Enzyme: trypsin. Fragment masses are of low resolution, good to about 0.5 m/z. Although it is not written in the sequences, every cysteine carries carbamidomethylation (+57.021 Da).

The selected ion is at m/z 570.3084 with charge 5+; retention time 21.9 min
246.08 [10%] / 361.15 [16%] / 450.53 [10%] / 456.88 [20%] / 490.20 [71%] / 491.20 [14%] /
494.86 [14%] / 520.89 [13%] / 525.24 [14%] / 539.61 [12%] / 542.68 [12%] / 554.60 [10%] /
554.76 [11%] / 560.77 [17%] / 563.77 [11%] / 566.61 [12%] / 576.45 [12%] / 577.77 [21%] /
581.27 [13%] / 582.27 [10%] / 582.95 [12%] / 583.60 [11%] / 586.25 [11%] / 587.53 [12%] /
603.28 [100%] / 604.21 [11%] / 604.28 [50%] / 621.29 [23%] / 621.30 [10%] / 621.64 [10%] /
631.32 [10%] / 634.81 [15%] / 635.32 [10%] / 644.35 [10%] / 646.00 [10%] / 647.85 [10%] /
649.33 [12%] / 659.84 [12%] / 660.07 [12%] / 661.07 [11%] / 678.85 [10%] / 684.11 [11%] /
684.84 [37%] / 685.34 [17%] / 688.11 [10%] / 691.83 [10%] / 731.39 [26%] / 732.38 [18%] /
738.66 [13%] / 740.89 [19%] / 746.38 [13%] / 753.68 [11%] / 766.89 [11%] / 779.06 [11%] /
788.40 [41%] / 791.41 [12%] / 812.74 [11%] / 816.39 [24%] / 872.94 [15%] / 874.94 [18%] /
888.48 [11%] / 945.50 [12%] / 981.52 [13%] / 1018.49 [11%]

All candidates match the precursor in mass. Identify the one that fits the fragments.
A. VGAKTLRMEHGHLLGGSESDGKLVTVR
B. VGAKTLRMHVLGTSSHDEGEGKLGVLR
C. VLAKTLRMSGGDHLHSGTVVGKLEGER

Answer: C
b and y ions that find a matching peak: 6 for A, 5 for B and 17 for C.

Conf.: secure, 99%
Peak labels: 603.28 -> y5+ | 490.20 -> y4+ | 788.40 -> y7+ | 684.84 -> y13++ | 731.39 -> y6+ | 361.15 -> y3+ | 491.20 -> y4+ M+1 | 586.25 -> y5-NH3+ | 604.21 -> y5+ M+1